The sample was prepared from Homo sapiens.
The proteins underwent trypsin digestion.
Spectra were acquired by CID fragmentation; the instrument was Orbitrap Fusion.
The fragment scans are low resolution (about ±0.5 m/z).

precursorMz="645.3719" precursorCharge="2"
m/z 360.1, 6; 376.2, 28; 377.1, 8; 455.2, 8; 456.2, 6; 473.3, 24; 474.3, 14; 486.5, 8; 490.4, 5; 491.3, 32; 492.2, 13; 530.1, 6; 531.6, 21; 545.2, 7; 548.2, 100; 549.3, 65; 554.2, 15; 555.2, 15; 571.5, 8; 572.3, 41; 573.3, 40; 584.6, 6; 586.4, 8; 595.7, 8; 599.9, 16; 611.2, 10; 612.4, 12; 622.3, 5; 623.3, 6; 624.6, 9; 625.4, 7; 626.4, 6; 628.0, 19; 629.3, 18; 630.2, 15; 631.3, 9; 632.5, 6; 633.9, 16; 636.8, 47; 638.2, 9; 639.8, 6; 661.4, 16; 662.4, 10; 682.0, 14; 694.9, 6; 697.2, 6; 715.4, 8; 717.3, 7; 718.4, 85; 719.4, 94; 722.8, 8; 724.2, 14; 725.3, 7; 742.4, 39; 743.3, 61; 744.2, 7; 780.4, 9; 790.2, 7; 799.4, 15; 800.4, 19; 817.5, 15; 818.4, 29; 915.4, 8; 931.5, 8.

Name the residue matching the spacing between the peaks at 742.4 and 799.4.
The observed gap, 57.0, agrees with the residue mass of glycine (G), 57.0.

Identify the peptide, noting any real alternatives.
EVMLVGIGDK(+229.16)
Posterior probability: 99%

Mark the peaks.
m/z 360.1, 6 b3; 376.2, 28 y1; 377.1, 8 y1 iso1; 455.2, 8 b4-18; 456.2, 6 none; 473.3, 24 b4 or y2-18; 474.3, 14 none; 486.5, 8 none; 490.4, 5 none; 491.3, 32 y2; 492.2, 13 y2 iso1; 530.1, 6 none; 531.6, 21 none; 545.2, 7 none; 548.2, 100 y3; 549.3, 65 none; 554.2, 15 b5-18; 555.2, 15 none; 571.5, 8 none; 572.3, 41 b5; 573.3, 40 none; 584.6, 6 none; 586.4, 8 none; 595.7, 8 none; 599.9, 16 none; 611.2, 10 b6-18; 612.4, 12 none; 622.3, 5 none; 623.3, 6 none; 624.6, 9 none; 625.4, 7 none; 626.4, 6 none; 628.0, 19 none; 629.3, 18 b6; 630.2, 15 none; 631.3, 9 none; 632.5, 6 none; 633.9, 16 none; 636.8, 47 none; 638.2, 9 none; 639.8, 6 none; 661.4, 16 y4; 662.4, 10 none; 682.0, 14 none; 694.9, 6 none; 697.2, 6 none; 715.4, 8 none; 717.3, 7 none; 718.4, 85 y5; 719.4, 94 none; 722.8, 8 none; 724.2, 14 none; 725.3, 7 none; 742.4, 39 b7; 743.3, 61 none; 744.2, 7 none; 780.4, 9 none; 790.2, 7 none; 799.4, 15 b8; 800.4, 19 y6-17; 817.5, 15 y6; 818.4, 29 none; 915.4, 8 none; 931.5, 8 none.

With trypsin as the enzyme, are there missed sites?
No missed sites.

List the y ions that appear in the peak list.
y1, y2, y3, y4, y5 and y6.

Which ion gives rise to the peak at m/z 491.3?
m/z 491.3 is labelled y2, which refers to the last 2 residues (DK), charge 1+.

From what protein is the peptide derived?
ATP synthase F(1) complex subunit gamma, mitochondrial (ATP5F1C, P36542), residues 127 to 136.